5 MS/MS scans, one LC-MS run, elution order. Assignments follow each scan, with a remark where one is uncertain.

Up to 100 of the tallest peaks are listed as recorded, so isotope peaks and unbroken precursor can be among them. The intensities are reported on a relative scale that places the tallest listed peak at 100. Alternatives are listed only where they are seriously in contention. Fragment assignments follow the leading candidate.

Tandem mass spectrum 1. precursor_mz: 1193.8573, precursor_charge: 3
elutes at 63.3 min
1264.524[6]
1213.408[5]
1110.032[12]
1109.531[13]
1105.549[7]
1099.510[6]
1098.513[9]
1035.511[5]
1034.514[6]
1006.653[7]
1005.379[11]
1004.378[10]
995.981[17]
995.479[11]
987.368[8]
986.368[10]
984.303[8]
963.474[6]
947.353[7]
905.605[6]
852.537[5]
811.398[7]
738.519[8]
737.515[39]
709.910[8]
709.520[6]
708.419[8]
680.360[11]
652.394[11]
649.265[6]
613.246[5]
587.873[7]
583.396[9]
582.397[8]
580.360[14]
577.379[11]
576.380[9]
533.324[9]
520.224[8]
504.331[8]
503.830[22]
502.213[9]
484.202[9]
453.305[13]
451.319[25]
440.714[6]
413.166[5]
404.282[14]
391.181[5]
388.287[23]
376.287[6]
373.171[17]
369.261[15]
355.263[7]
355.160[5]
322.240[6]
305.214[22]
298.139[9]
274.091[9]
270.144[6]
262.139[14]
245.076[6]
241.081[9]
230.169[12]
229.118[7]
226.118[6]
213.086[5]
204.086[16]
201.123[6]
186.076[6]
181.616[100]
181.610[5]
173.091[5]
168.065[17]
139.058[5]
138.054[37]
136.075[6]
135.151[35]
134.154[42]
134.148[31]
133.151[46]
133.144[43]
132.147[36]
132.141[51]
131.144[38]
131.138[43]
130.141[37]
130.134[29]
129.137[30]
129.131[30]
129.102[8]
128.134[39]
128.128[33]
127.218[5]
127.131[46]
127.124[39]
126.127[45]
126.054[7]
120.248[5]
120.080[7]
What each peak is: y_1 +K(tmtpro) 451.32 | y_2 +E 580.36 | y_3 +Q 708.42 | b_1 +(tmtpro)-V 404.28 | b_2 +E 533.32 | b_3 +M(ox) 680.36 | b_4 +M 811.40 | b_7 +SEA 1098.51 | b_6-CH4SO 963.47 | b_7-CH4SO 1034.51 | b_8-CH4SO 1105.55 | a_1 376.29 | immonium Y 136.08 | intact tag 305.21 | reporter 126.13 | reporter 127.12 | reporter 127.13 | reporter 128.13 | reporter 128.13 | reporter 129.13 | reporter 129.14 | reporter 130.13 | reporter 130.14 | reporter 131.14 | reporter 131.14 | reporter 132.14 | reporter 132.15 | reporter 133.14 | reporter 133.15 | reporter 134.15 | reporter 134.15 | reporter 135.15 | b_7-CH4SO M+1 1035.51 | b_7 M+1 1099.51
Potential peptides:
#1 (tmtpro)-VEM(ox)MSEAALNGNGDDLNNYDS(ph)DDQEK(tmtpro) at M+1 | 70%
#2 (tmtpro)-VEM(ox)MSEAALNGNGDDLNNY(ph)DSDDQEK(tmtpro) at M+1 | 10%
The site of the modification is ambiguous.

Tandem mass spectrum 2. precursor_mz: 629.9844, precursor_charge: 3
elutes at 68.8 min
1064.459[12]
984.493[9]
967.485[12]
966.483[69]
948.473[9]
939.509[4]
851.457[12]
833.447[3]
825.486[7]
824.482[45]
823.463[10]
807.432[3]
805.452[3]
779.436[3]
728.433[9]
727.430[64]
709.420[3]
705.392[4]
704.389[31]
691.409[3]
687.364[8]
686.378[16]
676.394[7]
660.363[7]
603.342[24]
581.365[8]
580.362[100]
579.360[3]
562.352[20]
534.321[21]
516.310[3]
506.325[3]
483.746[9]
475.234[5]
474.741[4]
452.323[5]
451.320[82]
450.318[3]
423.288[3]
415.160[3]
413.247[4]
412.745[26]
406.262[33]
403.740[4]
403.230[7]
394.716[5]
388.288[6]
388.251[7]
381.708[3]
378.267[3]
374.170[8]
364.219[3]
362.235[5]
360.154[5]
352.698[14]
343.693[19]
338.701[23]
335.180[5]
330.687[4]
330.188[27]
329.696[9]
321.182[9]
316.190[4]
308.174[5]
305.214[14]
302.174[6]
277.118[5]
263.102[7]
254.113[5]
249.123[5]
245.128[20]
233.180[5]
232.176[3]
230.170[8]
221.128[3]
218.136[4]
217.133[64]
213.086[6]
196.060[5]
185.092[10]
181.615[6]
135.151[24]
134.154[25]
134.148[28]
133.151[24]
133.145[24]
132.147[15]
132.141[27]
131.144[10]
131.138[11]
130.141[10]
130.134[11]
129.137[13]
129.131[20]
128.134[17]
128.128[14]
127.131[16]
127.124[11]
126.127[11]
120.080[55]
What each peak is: y_1 +K(tmtpro) 451.32 | y_2 +E 580.36 | y_3 +F 727.43 | y_3²⁺ 364.22 | y_4 +P 824.48 | y_4²⁺ 412.75 | y_5 +D 939.51 | b_1 +(tmtpro)-T 406.26 | b_2 +Q 534.32 | b_6 1064.46 | y_2-H2O 562.35 | y_3-H2O 709.42 | y_4-H2O²⁺ 403.74 | b_2-H2O 516.31 | b_3-H3PO4 603.34 | b_4-H3PO4 704.39 | b_5-H3PO4 851.46 | b_6-H3PO4 966.48 | a_1 378.27 | a_2 506.33 | int. DP-CO 185.09 | int. DP 213.09 | int. PF-CO 217.13 | int. TF-CO 221.13 | int. PF 245.13 | int. TF 249.12 | int. FD 263.10 | int. FE 277.12 | int. FDP 360.15 | int. PFE 374.17 | immonium F 120.08 | intact tag 305.21 | reporter 126.13 | reporter 127.12 | reporter 127.13 | reporter 128.13 | reporter 128.13 | reporter 129.13 | reporter 129.14 | reporter 130.13 | reporter 130.14 | reporter 131.14 | reporter 131.14 | reporter 132.14 | reporter 132.15 | reporter 133.15 | reporter 133.15 | reporter 134.15 | reporter 134.15 | reporter 135.15 | int. PF-CO M+1 218.14 | y_4²⁺ M+1 413.25 | y_1 M+1 452.32 | y_2 M+1 581.37 | b_4-H3PO4 M+1 705.39 | y_3 M+1 728.43 | y_4 M+1 825.49 | b_6-H3PO4 M+1 967.49
Potential peptides:
#1 (tmtpro)-TQS(ph)TFDPFEK(tmtpro) | 98%
Mods: a TMTpro tag on the N-terminus, phosphorylation on S3 and a TMTpro tag on K10
Stretches of unproven order: S3-F5

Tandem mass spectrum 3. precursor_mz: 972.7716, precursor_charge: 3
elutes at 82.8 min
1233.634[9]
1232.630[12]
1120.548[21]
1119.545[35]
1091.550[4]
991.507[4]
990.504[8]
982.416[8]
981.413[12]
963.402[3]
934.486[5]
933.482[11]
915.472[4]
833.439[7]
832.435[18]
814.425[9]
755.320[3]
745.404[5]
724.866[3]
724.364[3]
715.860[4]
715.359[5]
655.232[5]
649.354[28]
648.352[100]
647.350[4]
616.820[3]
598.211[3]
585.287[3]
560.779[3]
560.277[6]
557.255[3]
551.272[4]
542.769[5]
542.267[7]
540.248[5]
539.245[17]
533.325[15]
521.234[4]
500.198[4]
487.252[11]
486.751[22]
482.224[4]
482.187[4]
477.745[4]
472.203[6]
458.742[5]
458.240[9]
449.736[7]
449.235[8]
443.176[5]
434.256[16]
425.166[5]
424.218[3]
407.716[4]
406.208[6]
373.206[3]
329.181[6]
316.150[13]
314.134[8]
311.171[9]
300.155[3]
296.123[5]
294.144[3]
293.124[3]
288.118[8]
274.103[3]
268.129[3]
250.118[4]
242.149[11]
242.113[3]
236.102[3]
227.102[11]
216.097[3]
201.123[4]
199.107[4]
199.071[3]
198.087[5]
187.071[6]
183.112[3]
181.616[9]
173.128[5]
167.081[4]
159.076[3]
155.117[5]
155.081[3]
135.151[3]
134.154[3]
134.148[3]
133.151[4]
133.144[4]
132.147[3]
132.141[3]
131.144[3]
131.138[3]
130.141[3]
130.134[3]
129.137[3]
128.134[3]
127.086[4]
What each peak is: y_5 598.21 | y_6 +G 655.23 | b_1 +(tmtpro)-E 434.26 | b_2 +V 533.33 | b_3 +D 648.35 | b_4 +P 745.40 | b_5 +S 832.44 | b_6 +T 933.48 | b_7 +G 990.50 | b_8 +E 1119.55 | b_9 +L 1232.63 | y_3-H3PO4 316.15 | y_6-H3PO4 557.26 | b_5-H2O 814.43 | b_6-H2O 915.47 | a_8 1091.55 | int. GP-CO 127.09 | int. GP 155.08 | int. TG 159.08 | int. SL-CO 173.13 | int. SL-H2O 183.11 | int. GE 187.07 | int. QS-H2O 198.09 | int. PE-CO 199.11 | int. SL 201.12 | int. QS 216.10 | int. PE 227.10 | int. GPS 242.11 | int. LQ 242.15 | int. SEG 274.10 | int. TGE 288.12 | int. PES-H2O 296.12 | int. GEL 300.16 | int. LQS-H2O 311.17 | int. PES 314.13 | int. LQS 329.18 | int. PESE 443.18 | int. PSTGE 472.20 | int. PESEG 500.20 | int. PSTGEL 585.29 | reporter 128.13 | reporter 129.14 | reporter 130.13 | reporter 130.14 | reporter 131.14 | reporter 131.14 | reporter 132.14 | reporter 132.15 | reporter 133.14 | reporter 133.15 | reporter 134.15 | reporter 134.15 | reporter 135.15 | b_3 M+1 649.35 | b_5 M+1 833.44 | b_6 M+1 934.49 | b_7 M+1 991.51 | b_8 M+1 1120.55 | b_9 M+1 1233.63
Potential peptides:
#1 (tmtpro)-EVDPSTGELQSLQMPESEGPSS(ph)LD | 90%
#2 (tmtpro)-EVDPSTGELQSLQMPESEGPS(ph)SLD | 10%
The site of the modification is ambiguous.
Mods: a TMTpro tag on the N-terminus and phosphorylation on S22
Termini: one end was not made by the enzyme
Stretches of unproven order: Q10-E18, P20-D24

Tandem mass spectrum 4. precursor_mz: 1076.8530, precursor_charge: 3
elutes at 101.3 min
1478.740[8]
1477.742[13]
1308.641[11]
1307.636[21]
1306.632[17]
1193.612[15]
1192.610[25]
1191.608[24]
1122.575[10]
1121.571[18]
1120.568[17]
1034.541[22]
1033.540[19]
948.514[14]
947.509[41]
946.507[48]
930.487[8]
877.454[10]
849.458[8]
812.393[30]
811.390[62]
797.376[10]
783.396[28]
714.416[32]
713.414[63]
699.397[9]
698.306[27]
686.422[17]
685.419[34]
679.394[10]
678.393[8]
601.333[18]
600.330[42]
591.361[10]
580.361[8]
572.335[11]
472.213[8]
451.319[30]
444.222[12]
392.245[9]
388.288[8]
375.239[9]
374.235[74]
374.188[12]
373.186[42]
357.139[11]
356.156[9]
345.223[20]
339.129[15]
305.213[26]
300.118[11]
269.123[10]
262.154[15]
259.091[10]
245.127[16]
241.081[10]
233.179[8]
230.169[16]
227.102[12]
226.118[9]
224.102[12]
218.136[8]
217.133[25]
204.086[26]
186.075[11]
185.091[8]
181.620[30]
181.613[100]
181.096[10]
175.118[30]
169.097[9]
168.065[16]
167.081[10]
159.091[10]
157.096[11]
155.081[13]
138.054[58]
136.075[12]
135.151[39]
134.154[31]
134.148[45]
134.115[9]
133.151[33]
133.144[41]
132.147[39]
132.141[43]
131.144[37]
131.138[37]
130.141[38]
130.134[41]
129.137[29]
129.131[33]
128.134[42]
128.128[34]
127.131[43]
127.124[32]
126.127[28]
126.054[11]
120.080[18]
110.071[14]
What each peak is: y_1 +R 175.12 | y_3 +GL 345.22 | y_5 +FV 591.36 | y_6 +S 678.39 | y_8 +GN 849.46 | y_9 +P 946.51 | y_10 +S 1033.54 | y_11 +S 1120.57 | y_12 +A 1191.61 | y_13 +D 1306.63 | b_1 +(tmtpro)-S(ph) 472.21 | b_3 +PE 698.31 | b_4 +I 811.39 | b_3-H3PO4 600.33 | b_4-H3PO4 713.41 | b_9-H2O 1307.64 | a_4 783.40 | int. AGP 226.12 | int. PGN 269.12 | int. PSD 300.12 | int. SPGN 356.16 | int. GPSD 357.14 | int. PFQ 373.19 | int. PFQA 444.22 | immonium F 120.08 | intact tag 305.21 | reporter 126.13 | reporter 127.12 | reporter 127.13 | reporter 128.13 | reporter 128.13 | reporter 129.13 | reporter 129.14 | reporter 130.13 | reporter 130.14 | reporter 131.14 | reporter 131.14 | reporter 132.14 | reporter 132.15 | reporter 133.14 | reporter 133.15 | reporter 134.15 | reporter 134.15 | reporter 135.15 | int. PFQ M+1 374.19 | b_3-H3PO4 M+1 601.33 | b_4-H3PO4 M+1 714.42 | b_4 M+1 812.39 | y_9 M+1 947.51 | y_9 M+2 948.51 | y_10 M+1 1034.54 | y_11 M+1 1121.57 | y_11 M+2 1122.58 | y_12 M+1 1192.61 | y_12 M+2 1193.61 | b_9-H2O M+1 1308.64
Potential peptides:
#1 (tmtpro)-S(ph)PEIPFQAAAGPSDGLDASSPGNSFVGLR | 99%
Mods: a TMTpro tag on the N-terminus and phosphorylation on S1
Termini: one end was not made by the enzyme
Stretches of unproven order: P2-E3, P5-L16, G22-N23, F25-V26, G27-L28

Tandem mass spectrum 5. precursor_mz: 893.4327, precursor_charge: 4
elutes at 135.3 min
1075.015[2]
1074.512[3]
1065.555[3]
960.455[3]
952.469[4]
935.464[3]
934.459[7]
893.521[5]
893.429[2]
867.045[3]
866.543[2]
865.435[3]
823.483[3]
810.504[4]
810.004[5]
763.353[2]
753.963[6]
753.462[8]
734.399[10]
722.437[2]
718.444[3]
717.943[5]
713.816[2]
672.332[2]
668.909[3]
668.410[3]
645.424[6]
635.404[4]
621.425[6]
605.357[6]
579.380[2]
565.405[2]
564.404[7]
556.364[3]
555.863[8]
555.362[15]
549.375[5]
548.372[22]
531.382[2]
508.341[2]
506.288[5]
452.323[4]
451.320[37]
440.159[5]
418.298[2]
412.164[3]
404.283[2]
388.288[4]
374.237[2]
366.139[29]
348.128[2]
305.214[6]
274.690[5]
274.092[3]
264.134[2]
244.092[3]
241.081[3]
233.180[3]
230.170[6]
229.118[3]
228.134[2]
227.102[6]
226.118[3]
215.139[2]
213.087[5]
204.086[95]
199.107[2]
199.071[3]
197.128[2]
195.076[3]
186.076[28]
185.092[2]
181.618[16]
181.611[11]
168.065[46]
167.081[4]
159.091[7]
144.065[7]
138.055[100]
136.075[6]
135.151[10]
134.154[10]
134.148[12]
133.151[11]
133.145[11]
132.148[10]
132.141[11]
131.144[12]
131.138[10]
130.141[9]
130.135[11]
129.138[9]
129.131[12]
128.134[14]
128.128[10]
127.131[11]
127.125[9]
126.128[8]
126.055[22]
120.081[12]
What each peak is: y_1 +K(tmtpro) 451.32 | y_2 +P 548.37 | y_2²⁺ 274.69 | y_3 +S 635.40 | y_4 +S 722.44 | y_5 +T 823.48 | b_3 +(tmtpro)-GSG 506.29 | b_4 +V 605.36 | b_5 +E 734.40 | b_6 +M 865.44 | b_7 +S 952.47 | b_8 +L 1065.56 | b_7-H2O 934.46 | immonium F 120.08 | immonium W 159.09 | intact tag 305.21 | reporter 126.13 | reporter 127.13 | reporter 127.13 | reporter 128.13 | reporter 128.13 | reporter 129.13 | reporter 129.14 | reporter 130.14 | reporter 130.14 | reporter 131.14 | reporter 131.14 | reporter 132.14 | reporter 132.15 | reporter 133.15 | reporter 133.15 | reporter 134.15 | reporter 134.15 | reporter 135.15 | y_1 M+1 452.32 | y_2 M+1 549.38 | b_7-H2O M+1 935.46
Potential peptides:
#1 (tmtpro)-GSGVEMSLPDPSWDFS(ph)PPSFLETSSPK(tmtpro) at M+1 | 65%
#2 (tmtpro)-GSGVEMSLPDPS(ph)WDFSPPSFLETSSPK(tmtpro) at M+1 | 20%
The site of the modification is ambiguous.

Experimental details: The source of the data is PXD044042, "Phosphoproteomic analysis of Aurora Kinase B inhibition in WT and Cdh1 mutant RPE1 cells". Sample species: Homo sapiens. Conditions of this sample: strain: RPE1; material: cells; tmt mix: wild type and Cdh1 mutant, barasertib and untreated. enzyme=trypsin. The instrument was Orbitrap Eclipse, and the fragmentation method was HCD.